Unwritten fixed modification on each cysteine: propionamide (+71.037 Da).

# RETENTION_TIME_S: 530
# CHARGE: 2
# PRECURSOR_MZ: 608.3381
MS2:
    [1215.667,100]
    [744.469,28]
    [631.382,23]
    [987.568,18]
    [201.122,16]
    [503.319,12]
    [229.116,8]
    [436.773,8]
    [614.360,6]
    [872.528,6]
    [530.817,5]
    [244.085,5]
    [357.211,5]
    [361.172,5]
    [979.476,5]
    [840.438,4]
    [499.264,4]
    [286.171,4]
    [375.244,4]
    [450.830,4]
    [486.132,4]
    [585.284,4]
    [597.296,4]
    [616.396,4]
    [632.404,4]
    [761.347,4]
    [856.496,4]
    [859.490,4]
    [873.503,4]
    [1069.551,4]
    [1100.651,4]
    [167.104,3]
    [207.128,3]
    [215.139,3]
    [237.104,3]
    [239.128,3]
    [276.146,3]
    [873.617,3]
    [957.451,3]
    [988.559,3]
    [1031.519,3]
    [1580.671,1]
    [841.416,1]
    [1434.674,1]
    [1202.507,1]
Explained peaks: a2 201.122 | b2 229.116 | y7^2 436.773 | b5 585.284 | y5-NH3 614.360 | y5 631.382 | y6 744.469 | y7 872.528 | y8 987.568 | b9 1069.551 | y9 1100.651 | precursor 1215.667
Call: DLDQLQSLRK
Match probability: 0.99
Modifications: none; Molecular formula: C51H90N16O18; Monoisotopic mass: 1214.6619 Da; Precursor mass error: -0.2 ppm; Bond coverage: 6 of 9; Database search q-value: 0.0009; Neutral mass: 1214.662 Da; Order not fixed by the main ion series: Q6-R9

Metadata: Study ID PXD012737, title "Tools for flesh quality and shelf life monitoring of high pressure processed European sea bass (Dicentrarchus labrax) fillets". Species sampled: Dicentrarchus labrax. Experimental condition: run type: pooled QC. Enzymatic digestion was performed using trypsin. Instrument for these spectra: TripleTOF 5600.